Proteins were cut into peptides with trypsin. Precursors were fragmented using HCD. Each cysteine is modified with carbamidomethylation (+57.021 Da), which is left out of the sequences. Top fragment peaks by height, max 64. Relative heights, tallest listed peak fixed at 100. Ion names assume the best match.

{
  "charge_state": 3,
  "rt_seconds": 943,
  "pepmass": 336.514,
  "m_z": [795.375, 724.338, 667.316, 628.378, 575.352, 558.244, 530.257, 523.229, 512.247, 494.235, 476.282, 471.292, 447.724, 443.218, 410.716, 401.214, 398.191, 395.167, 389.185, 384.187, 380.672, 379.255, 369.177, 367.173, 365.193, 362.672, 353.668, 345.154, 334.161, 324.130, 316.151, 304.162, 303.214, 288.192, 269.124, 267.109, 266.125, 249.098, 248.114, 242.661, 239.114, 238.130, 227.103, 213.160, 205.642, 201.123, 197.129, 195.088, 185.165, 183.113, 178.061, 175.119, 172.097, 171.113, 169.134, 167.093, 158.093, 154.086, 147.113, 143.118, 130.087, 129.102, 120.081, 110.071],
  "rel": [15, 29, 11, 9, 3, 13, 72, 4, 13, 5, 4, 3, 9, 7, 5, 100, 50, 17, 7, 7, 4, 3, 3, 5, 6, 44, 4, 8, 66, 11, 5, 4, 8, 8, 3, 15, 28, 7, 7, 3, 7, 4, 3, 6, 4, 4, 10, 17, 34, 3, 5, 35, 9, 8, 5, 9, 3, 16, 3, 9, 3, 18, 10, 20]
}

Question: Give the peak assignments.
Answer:
- y3, 401.214
- y4, 530.257
- y5^2, 334.161
- y7^2, 398.191
- y6^2, 362.672
- y1, 175.119
- a2, 185.165
- y6, 724.338
- internal AGH, 266.125
- immonium H, 110.071
- internal GH, 195.088
- internal AGHE, 395.167
- y7, 795.375
- internal HE, 267.109
- y4-H2O, 512.247
- y5, 667.316
- internal GHE, 324.130
- internal VA-CO, 143.118
- y8^2, 447.724
- internal GH-CO, 167.093
- internal VA, 171.113
- y7-H2O^2, 389.185
- internal HE-CO, 239.114
- internal HE-H2O, 249.098
- y3-NH3, 384.187
- internal VAGH, 365.193
- b2, 213.160
- y6-H2O^2, 353.668
- y2, 304.162
- y1-NH3, 158.093
- internal EP, 227.103

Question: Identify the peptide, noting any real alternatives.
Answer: IVAGHEPER
P(correct): 0.99